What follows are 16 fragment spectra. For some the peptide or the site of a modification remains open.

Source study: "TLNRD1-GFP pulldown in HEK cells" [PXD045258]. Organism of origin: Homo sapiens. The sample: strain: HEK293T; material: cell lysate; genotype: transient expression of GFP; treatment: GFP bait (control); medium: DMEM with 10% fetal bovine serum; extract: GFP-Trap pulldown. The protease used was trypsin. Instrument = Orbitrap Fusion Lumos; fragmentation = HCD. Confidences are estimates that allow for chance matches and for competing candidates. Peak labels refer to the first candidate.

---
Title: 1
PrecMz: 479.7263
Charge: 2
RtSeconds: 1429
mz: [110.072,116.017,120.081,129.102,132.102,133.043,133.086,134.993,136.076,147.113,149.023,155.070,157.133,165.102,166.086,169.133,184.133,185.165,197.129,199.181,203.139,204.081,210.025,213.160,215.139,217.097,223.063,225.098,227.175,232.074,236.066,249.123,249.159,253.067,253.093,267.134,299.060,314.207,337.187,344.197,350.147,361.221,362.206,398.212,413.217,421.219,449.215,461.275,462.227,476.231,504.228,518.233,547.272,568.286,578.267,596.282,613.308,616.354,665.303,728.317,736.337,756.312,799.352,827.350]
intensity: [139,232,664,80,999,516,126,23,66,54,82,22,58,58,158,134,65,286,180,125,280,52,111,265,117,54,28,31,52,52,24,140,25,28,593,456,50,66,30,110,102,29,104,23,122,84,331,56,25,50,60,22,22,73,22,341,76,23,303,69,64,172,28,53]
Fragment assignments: y1 +L = 132.102, y2 +A = 203.139, b2 +DH = 253.093, b3 +P = 350.147, b4 +V = 449.215, b5 +F = 596.282, b6 +C[Carbamidomethyl] = 756.312, b7 +A = 827.350, b5-H2O = 578.267, a2 = 225.098, a4 = 421.219, a5 = 568.286, a6 = 728.317, a7 = 799.352, internal-PV-CO = 169.133, internal-PV = 197.129, internal-C[Carbamidomethyl]A-CO = 204.081, internal-C[Carbamidomethyl]A = 232.074, internal-PVF = 344.197, internal-PVFC[Carbamidomethyl] = 504.228, Imm-H = 110.072, Imm-F = 120.081, Imm-C(cam) = 133.043
Proposed peptide: DHPVFC[Carbamidomethyl]AL
Confidence in the match: firm
Modifications: carbamidomethylation on C6
Protein match: Transcription elongation factor SPT6 (SUPT6H, Q7KZ85)
Location: 791-798
Peptide ends: one end was not made by the enzyme

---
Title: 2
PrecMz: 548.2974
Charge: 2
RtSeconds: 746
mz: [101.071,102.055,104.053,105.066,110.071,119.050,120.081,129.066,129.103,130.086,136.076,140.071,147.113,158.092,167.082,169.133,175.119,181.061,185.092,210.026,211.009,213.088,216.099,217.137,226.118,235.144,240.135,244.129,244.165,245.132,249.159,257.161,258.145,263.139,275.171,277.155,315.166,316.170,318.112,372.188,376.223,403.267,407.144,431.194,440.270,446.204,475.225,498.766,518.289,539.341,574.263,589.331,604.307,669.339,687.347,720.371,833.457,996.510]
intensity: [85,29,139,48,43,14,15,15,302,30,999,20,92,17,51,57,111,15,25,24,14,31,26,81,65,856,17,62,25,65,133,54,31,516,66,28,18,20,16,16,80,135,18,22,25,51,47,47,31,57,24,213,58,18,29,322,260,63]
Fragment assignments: y1 +K = 147.113, y2 +Q = 275.171, y3 +K = 403.267, y4 +D = 518.289, y5 +A = 589.331, y6 +M = 720.371, y7 +I = 833.457, y8 +Y = 996.510, y8^2 = 498.766, b2 +VY = 263.139, b3 +I = 376.223, y1-H2O = 129.103, y1-NH3 = 130.086, y2-H2O = 257.161, y2-NH3 = 258.145, a2 = 235.144, internal-IM-CO = 217.137, internal-DK = 244.129, internal-IM = 245.132, internal-YI-CO = 249.159, internal-YI = 277.155, internal-ADK = 315.166, internal-IMA = 316.170, internal-MAD = 318.112, internal-DKQ = 372.188, internal-IMAD = 431.194, internal-MADK = 446.204, Imm-Q = 101.071, Imm-M = 104.053, Imm-Y = 136.076
Proposed peptide: VYIMADKQK
Confidence in the match: firm
Modifications: none
Protein match: Green fluorescent protein (GFP, P42212)
Location: 150-158
Peptide ends: one end was not made by the enzyme

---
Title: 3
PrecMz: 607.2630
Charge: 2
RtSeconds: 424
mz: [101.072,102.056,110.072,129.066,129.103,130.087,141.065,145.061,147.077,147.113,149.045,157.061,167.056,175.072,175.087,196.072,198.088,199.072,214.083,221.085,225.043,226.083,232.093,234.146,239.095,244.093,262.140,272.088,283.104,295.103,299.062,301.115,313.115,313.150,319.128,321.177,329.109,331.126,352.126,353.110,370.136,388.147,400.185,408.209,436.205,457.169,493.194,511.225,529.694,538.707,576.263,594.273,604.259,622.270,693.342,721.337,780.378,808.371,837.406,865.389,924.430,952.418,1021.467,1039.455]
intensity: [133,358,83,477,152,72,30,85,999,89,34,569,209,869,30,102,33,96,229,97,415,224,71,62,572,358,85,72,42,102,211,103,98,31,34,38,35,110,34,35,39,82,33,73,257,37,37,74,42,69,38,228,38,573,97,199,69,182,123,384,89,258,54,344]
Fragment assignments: y1 +K = 147.113, y2 +S = 234.146, y3 +S = 321.177, y4 +S[Formyl] = 436.205, y6 +GE = 622.270, y7 +V = 721.337, y8 +S = 808.371, y9 +G = 865.389, y10 +S = 952.418, y11 +S = 1039.455, b2 +SS = 175.072, b6 = 493.194, y1-H2O = 129.103, y1-NH3 = 130.087, y6-H2O = 604.259, y11-H2O^2 = 511.225, b2-H2O = 157.061, b3-H2O = 244.093, b4-H2O = 331.126, b5-H2O = 388.147, a2 = 147.077, internal-SG = 145.061, internal-SSG-H2O = 214.083, internal-SSG = 232.093, internal-SSSG = 319.128, Imm-E = 102.056
Proposed peptide: SSSSGSVGES[Formyl]SSK
Confidence in the match: fair
Not ruled out: SSSSGSVGESSS[Formyl]K (speculative); SSSSGSVGESS[Formyl]SK (speculative)
Localization is not certain.
Protein match: Keratin, type I cytoskeletal 10 (KRT10, P13645)
Location: 568-580

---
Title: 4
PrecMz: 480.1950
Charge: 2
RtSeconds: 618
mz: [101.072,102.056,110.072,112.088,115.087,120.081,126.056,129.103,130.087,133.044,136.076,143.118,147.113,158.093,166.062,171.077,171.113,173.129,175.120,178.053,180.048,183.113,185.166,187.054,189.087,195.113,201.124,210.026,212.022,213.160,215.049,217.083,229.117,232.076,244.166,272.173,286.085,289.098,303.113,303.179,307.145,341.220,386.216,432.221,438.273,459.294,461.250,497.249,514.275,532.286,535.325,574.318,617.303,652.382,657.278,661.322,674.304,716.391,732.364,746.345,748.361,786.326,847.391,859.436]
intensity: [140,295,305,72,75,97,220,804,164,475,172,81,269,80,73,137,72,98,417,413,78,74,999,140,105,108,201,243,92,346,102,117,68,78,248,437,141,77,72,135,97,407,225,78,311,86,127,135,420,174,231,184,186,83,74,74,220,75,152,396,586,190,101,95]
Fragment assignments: y1 +R = 175.120, y2 +P = 272.173, y3 +N = 386.216, y4 +Q = 514.275, y5 +C[Carbamidomethyl] = 674.304, b2 +C[Pyro-carbamidomethyl]A = 215.049, b3 +A = 286.085, y1-NH3 = 158.093, y4-NH3 = 497.249, y5-NH3 = 657.278, a2 = 187.054, Imm-Q = 101.072, Imm-R-NH3 = 112.088, Imm-C(cam) = 133.044
Proposed peptide: C[Pyro-carbamidomethyl]AAC[Carbamidomethyl]QNPR
Confidence in the match: fair

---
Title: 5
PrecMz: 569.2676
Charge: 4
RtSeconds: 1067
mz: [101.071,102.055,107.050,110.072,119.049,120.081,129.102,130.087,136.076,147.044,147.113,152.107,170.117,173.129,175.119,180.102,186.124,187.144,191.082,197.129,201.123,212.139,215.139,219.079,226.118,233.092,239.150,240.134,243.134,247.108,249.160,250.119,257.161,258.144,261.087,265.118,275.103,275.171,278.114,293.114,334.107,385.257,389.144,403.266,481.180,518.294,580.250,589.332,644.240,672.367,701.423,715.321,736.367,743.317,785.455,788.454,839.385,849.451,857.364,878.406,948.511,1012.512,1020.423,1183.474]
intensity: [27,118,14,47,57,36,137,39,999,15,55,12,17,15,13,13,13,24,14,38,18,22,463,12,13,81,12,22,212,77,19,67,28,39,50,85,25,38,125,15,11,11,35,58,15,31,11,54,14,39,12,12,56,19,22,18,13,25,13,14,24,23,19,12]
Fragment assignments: y1 +K = 147.113, y2 +Q = 275.171, y3 +K = 403.266, y4 +D = 518.294, y5 +A = 589.332, y6 +M[Oxidation] = 736.367, y7 +I = 849.451, y8 +Y = 1012.512, b2 +LE = 243.134, y1-H2O = 129.102, y1-NH3 = 130.087, y2-H2O = 257.161, y2-NH3 = 258.144, y3-H2O = 385.257, y6-CH4SO = 672.367, y7-CH4SO = 785.455, y8-CH4SO = 948.511, a2 = 215.139, internal-M[Oxidation]A = 219.079, internal-YN-CO = 250.119, internal-EY-CO = 265.118, internal-EY-H2O = 275.103, internal-YN = 278.114, internal-EY = 293.114, internal-M[Oxidation]AD = 334.107, internal-NS[Formyl]HN = 481.180, Imm-Q = 101.071, Imm-E = 102.055, Imm-H = 110.072, Imm-Y = 136.076
Proposed peptide: LEYNYNS[Formyl]HNVYIM[Oxidation]ADKQK
Confidence in the match: fair
Not ruled out: [Formyl]-LEYNYNSHNVYIM[Oxidation]ADKQK (speculative)
Localization is not certain.

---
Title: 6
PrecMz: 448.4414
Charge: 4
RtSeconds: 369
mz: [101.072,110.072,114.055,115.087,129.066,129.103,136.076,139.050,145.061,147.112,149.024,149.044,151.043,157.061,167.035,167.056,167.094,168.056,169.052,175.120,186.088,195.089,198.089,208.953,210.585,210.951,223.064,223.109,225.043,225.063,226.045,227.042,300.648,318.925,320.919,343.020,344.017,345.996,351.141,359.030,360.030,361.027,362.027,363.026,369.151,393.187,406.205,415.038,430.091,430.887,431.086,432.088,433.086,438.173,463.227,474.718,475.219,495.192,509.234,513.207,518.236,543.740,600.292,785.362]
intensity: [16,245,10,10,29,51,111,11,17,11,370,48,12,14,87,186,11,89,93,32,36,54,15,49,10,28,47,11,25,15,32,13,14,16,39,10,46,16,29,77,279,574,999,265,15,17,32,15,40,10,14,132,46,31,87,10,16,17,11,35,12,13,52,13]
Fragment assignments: no assignments
Proposed peptide: none found

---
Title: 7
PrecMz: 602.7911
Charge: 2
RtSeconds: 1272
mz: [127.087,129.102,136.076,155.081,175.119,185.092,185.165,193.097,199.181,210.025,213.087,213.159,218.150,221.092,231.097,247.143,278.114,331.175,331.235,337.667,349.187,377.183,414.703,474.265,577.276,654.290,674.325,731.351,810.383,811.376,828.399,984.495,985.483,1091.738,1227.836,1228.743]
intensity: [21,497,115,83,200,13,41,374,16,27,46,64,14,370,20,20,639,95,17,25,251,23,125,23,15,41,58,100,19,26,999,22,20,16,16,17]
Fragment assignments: y1 +R = 175.119, y4 +TWD = 577.276, y5 +P = 674.325, y5^2 = 337.667, y6 +G = 731.351, y7 +P = 828.399, y7^2 = 414.703, y9 +GV = 984.495, b2 +GY = 221.092, b3 +G = 278.114, b4 +V = 377.183, y7-H2O = 810.383, y7-NH3 = 811.376, a2 = 193.097, a4 = 349.187, internal-PG-CO = 127.087, internal-PG = 155.081, internal-PGPTWD = 654.290, Imm-Y = 136.076
Proposed peptide: GYGVPGPTWDR
Confidence in the match: firm
Modifications: none
Protein match: ATP-dependent RNA helicase A (DHX9, Q08211)
Location: 131-141
Peptide ends: one end was not made by the enzyme

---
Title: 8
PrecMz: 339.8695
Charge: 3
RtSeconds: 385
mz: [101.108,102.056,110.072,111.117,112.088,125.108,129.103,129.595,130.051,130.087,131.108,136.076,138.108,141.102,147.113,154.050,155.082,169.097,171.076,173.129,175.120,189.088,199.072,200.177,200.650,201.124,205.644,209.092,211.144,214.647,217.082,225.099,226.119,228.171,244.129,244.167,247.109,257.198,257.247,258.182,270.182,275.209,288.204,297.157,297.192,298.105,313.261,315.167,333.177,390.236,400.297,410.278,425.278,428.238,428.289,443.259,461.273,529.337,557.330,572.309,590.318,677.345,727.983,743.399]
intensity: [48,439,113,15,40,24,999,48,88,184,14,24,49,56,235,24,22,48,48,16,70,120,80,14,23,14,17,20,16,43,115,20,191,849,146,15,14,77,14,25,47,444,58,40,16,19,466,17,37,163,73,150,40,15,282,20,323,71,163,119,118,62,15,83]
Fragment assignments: y1 +K = 147.113, y2 +K = 275.209, y2^2 = 138.108, y3 +D = 390.236, y4 +A = 461.273, y5 +E = 590.318, y6 +S = 677.345, b2 +GK[Trimethyl] = 228.171, b4 +IS = 428.289, b4^2 = 214.647, b5 +E = 557.330, b7 +AD = 743.399, y1-H2O = 129.103, y1-NH3 = 130.087, y2-H2O = 257.198, y2-NH3 = 258.182, y2-NH3^2 = 129.595, y4-H2O = 443.259, y5-H2O = 572.309, b2-NH3 = 211.144, b4-H2O = 410.278, b4-H2O^2 = 205.644, a2 = 200.177, a3 = 313.261, a5 = 529.337, internal-IS-CO = 173.129, internal-SE-CO = 189.088, internal-SE-H2O = 199.072, internal-IS = 201.124, internal-SE = 217.082, internal-DK = 244.129, internal-ADK = 315.167, Imm-K = 101.108, Imm-E = 102.056
Proposed peptide: GK[Trimethyl]ISEADKK
Confidence in the match: good
Modifications: trimethylation on K2
Protein match: Heat shock 70 kDa protein 1A (HSPA1A, P0DMV8)
Location: 560-568

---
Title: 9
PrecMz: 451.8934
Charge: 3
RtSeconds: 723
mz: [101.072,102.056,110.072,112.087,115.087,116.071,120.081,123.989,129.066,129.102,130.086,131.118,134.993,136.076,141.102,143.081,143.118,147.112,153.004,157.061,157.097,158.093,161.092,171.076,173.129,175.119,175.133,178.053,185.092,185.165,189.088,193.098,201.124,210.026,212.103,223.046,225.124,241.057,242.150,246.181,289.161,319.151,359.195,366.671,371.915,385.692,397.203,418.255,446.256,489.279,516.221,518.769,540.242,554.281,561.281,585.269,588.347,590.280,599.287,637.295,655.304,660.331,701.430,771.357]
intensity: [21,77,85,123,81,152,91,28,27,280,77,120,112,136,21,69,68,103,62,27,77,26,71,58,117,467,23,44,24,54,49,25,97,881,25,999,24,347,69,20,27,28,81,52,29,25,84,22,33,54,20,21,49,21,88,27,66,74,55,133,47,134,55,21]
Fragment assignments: y1 +R = 175.119, y4 +SYD = 540.242, y5 +P = 637.295, y5^2 = 319.151, y6^2 +R = 397.203, y10^2 = 585.269, b4 = 446.256, b5 +D = 561.281, b6^2 +R = 359.195, b10^2 = 590.280, y1-NH3 = 158.093, a4 = 418.255, Imm-R-NH3 = 112.087, Imm-F = 120.081, Imm-Y = 136.076
Proposed peptide: R[Dimethyl]GGFDRPSYDR
Confidence in the match: fair

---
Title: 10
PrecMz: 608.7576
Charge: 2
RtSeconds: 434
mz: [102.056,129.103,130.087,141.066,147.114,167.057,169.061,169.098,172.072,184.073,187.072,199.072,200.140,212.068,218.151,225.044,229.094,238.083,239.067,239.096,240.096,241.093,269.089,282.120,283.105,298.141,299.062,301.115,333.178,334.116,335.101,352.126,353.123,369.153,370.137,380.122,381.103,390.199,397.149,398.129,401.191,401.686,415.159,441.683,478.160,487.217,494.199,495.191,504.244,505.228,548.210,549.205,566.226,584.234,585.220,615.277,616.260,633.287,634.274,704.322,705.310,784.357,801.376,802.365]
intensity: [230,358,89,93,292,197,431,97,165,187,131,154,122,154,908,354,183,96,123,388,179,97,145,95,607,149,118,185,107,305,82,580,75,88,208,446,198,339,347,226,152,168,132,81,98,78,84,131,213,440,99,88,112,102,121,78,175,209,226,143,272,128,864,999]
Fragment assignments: y1 +K = 147.114, y2 +A = 218.151, y3 +D = 333.178, y4 +G = 390.199, y5 +N[Deamidated] = 505.228, y6 +E = 634.274, y7 +A = 705.310, y8 +P = 802.365, y8^2 = 401.686, b2 +EG = 187.072, b3 +N = 301.115, b4 +N = 415.159, y1-H2O = 129.103, y1-NH3 = 130.087, y2-H2O = 200.140, y5-H2O = 487.217, y6-H2O = 616.260, y8-H2O = 784.357, b2-H2O = 169.061, b3-H2O = 283.105, b4-H2O = 397.149, b4-NH3 = 398.129, b5-H2O = 494.199, b5-NH3 = 495.191, b6-NH3 = 566.226, a1 = 102.056, internal-PA = 169.098, internal-GN = 172.072, internal-NN = 229.094, internal-PAE = 298.141, internal-PAEN[Deamidated]GD = 585.220
Proposed peptide: EGNNPAEN[Deamidated]GDAK
Confidence in the match: fair
Not ruled out: EGNN[Deamidated]PAENGDAK (speculative)
Localization is not certain.

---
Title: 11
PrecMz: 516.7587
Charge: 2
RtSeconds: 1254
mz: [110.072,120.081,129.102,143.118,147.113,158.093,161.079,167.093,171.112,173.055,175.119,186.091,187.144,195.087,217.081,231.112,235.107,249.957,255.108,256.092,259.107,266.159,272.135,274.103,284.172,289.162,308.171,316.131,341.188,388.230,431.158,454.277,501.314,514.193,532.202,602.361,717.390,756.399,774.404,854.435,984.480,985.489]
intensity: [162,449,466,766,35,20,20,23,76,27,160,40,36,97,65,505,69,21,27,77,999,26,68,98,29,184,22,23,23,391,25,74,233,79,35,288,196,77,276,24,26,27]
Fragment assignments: y1 +R = 175.119, y2 +N = 289.162, y3 +V = 388.230, y4 +L = 501.314, y5 +T = 602.361, y6 +D = 717.390, y7 +G = 774.404, b2 +FE[Dehydrated] = 259.107, b3 +G = 316.131, b4 +D = 431.158, b5 +T = 532.202, y1-NH3 = 158.093, y2-NH3 = 272.135, y7-H2O = 756.399, b5-H2O = 514.193, a2 = 231.112, internal-GD = 173.055, internal-DT = 217.081, internal-GDT-H2O = 256.092, internal-GDT = 274.103, Imm-F = 120.081
Proposed peptide: FE[Dehydrated]GDTLVNR
Confidence in the match: good
Modifications: dehydration on E2
Protein match: Green fluorescent protein (GFP, P42212)
Location: 114-122

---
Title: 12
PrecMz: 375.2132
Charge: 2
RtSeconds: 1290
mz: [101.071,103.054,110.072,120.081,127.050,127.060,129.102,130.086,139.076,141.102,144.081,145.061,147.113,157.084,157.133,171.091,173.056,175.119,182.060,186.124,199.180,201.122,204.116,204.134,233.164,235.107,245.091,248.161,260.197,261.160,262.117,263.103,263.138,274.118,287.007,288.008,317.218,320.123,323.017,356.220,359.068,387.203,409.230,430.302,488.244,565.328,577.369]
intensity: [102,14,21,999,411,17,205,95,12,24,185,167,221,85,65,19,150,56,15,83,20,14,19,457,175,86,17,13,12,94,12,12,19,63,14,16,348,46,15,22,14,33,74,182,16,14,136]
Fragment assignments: y1 +K = 147.113, y2 +G = 204.134, y3 +L = 317.218, y4 +L = 430.302, y5 +F = 577.369, b2 +GD = 173.056, b3 +F = 320.123, y1-H2O = 129.102, y1-NH3 = 130.086, y2-H2O = 186.124, a2 = 145.061, internal-FL-CO = 233.164, internal-DF-CO = 235.107, internal-FL = 261.160, internal-DF = 263.103, Imm-F = 120.081
Proposed peptide: GDFLLGK
Confidence in the match: firm
Modifications: none
Protein match: 28S rRNA (cytosine(4447)-C(5))-methyltransferase (NOP2, P46087)
Location: 281-287
Peptide ends: one end was not made by the enzyme

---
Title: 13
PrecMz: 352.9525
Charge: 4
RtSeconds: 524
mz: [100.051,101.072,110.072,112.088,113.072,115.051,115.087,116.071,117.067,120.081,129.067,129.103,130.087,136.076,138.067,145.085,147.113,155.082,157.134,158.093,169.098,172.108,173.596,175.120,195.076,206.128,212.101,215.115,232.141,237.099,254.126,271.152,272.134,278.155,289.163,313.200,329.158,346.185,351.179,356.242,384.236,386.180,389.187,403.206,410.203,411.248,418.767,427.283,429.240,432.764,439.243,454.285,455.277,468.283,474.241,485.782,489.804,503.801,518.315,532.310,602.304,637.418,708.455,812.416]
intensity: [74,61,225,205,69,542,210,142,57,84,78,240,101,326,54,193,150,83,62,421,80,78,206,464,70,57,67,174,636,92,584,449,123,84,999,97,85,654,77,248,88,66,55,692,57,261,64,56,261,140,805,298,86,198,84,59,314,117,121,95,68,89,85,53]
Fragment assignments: y1 +R = 175.120, y2 +G = 232.141, y3 +G = 289.163, y3^2 = 145.085, y4 +G = 346.185, y4^2 = 173.596, y5 +G = 403.206, y6 +A = 474.241, y8 +GA = 602.304, y10^2 +AR[Dimethyl] = 429.240, y11^2 +I = 485.782, b2 +NR = 271.152, b4 +PA = 439.243, b8^2 = 432.764, b9^2 +A = 468.283, b10^2 +A = 503.801, b11^2 +G = 532.310, y1-NH3 = 158.093, y2-NH3 = 215.115, y3-NH3 = 272.134, y4-NH3 = 329.158, y5-NH3 = 386.180, b2-NH3 = 254.126, b3-NH3 = 351.179, a4 = 411.248, internal-GA-CO = 101.072, internal-GG = 115.051, internal-GA = 129.067, internal-PA = 169.098, internal-AR[Dimethyl]G = 313.200, internal-AR[Dimethyl]GA = 384.236, Imm-R-NH3 = 112.088
Proposed peptide: NRPAIAR[Dimethyl]GAAGGGGR
Confidence in the match: good
Modifications: dimethylation on R7
Protein match: THO complex subunit 4 (ALYREF, Q86V81)
Location: 57-71

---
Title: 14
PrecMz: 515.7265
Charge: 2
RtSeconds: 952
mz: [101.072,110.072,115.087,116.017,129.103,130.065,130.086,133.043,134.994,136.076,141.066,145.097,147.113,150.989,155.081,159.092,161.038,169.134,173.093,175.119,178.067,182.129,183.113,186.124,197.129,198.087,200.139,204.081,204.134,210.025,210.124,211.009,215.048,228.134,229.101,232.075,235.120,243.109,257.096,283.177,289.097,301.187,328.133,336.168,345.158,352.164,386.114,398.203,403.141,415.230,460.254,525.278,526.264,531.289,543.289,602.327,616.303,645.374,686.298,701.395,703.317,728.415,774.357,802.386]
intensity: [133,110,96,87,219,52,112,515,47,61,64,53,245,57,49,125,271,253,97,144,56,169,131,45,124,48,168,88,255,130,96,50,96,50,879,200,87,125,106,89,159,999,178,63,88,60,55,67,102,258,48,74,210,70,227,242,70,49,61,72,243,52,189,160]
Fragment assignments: y1 +K = 147.113, y2 +G = 204.134, y3 +P = 301.187, y4 +N = 415.230, y5 +Q = 543.289, y6 +C[Carbamidomethyl] = 703.317, y6^2 = 352.164, y7 +A = 774.357, b2 +C[Pyro-carbamidomethyl]I = 257.096, b3 +A = 328.133, y1-H2O = 129.103, y1-NH3 = 130.086, y2-H2O = 186.124, y3-H2O = 283.177, y4-NH3 = 398.203, y5-NH3 = 526.264, y6-NH3 = 686.298, a1 = 116.017, a2 = 229.101, internal-PG = 155.081, internal-AC[Carbamidomethyl]-CO = 204.081, internal-AC[Carbamidomethyl] = 232.075, internal-QN = 243.109, internal-C[Carbamidomethyl]Q = 289.097, internal-IAC[Carbamidomethyl] = 345.158, internal-C[Carbamidomethyl]QN = 403.141, Imm-Q = 101.072, Imm-C(cam) = 133.043
Proposed peptide: C[Pyro-carbamidomethyl]IAC[Carbamidomethyl]QNPGK
Confidence in the match: fair

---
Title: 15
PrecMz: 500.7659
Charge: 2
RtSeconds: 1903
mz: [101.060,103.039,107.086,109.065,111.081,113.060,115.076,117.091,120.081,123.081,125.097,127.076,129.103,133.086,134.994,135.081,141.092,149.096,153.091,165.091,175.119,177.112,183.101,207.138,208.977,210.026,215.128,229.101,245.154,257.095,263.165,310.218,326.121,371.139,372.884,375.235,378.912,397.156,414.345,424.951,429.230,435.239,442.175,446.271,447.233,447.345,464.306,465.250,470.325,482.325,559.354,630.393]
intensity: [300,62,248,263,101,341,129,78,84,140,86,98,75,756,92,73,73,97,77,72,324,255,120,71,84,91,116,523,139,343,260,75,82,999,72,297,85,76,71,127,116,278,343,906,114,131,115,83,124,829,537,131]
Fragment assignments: y1 +R = 175.119, y3 +SL = 375.235, y4 +A = 446.271, y5 +L = 559.354, y6 +A = 630.393, b2 +C[Pyro-carbamidomethyl]L = 257.095, b3 +N = 371.139, b4 +A = 442.175, y4-NH3^2 = 215.128, a2 = 229.101
Proposed peptide: C[Pyro-carbamidomethyl]LNALASLR
Confidence in the match: fair

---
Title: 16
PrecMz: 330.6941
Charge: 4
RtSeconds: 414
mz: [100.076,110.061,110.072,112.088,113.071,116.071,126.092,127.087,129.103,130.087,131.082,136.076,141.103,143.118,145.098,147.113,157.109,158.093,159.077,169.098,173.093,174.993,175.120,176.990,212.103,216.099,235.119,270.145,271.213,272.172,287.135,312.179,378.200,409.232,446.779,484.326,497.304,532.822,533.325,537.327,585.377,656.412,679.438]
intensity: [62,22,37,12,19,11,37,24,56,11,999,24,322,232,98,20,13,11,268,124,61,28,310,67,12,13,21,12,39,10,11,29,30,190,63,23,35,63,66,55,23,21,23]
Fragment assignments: y1 +R = 175.120, y2 +H = 312.179, y3 +P = 409.232, y4 +K = 537.327, y5 +K[Methyl] = 679.438, y8^2 +GGV = 446.779, y9^2 +T = 497.304, y10^2 +A = 532.822, b2 +SA = 159.077, y1-H2O = 157.109, y1-NH3 = 158.093, a2 = 131.082, internal-AP-CO = 141.103, internal-AT-CO = 145.098, internal-AP = 169.098, internal-AT = 173.093, internal-TGG = 216.099, internal-PH = 235.119, internal-PAT = 270.145, internal-K[Methyl]K = 271.213, internal-ATGG = 287.135, Imm-H = 110.072, Imm-R-NH3 = 112.088, y10^2 M+1 = 533.325
Proposed peptide: SAPATGGVK[Methyl]KPHR
Confidence in the match: good
Modifications: methylation on K9